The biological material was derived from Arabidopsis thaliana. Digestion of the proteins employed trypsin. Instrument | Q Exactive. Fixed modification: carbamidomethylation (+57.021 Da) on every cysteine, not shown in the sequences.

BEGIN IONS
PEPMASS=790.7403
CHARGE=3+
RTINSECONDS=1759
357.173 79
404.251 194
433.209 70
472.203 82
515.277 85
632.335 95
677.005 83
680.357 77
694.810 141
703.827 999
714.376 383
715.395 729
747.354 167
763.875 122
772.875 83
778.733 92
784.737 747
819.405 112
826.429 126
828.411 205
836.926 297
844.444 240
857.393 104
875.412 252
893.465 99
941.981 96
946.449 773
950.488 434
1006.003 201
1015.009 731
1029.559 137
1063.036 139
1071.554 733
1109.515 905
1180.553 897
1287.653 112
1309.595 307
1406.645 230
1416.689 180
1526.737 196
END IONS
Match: EVIENLKQEEEGKEPVDASVK
Confidence: secure, 99%
Modifications: none
Elemental formula: C101H168N26O39
Calculated monoisotopic mass: 2369.1962 Da
Bonds covered: 12 of 20
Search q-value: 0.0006
From protein: Nucleolar protein 56 (At1g56110, A0A178WNA8)
Location: 426-446
Fragment annotation:
404.251 y(4)
515.277 y(10)²⁺
677.005 y(18)³⁺
680.357 b(6)-H2O
715.395 y(7)
772.875 y(14)²⁺
784.737 p-H2O³⁺
819.405 b(14)-H2O²⁺
826.429 y(8)-H2O
828.411 b(14)²⁺
836.926 y(15)²⁺
844.444 y(8)
893.465 y(16)²⁺
941.981 y(17)-NH3²⁺
950.488 y(17)²⁺
1006.003 y(18)-H2O²⁺
1015.009 y(18)²⁺
1029.559 y(10)
1071.554 y(19)²⁺
1287.653 y(12)
1416.689 y(13)
1526.737 y(14)-H2O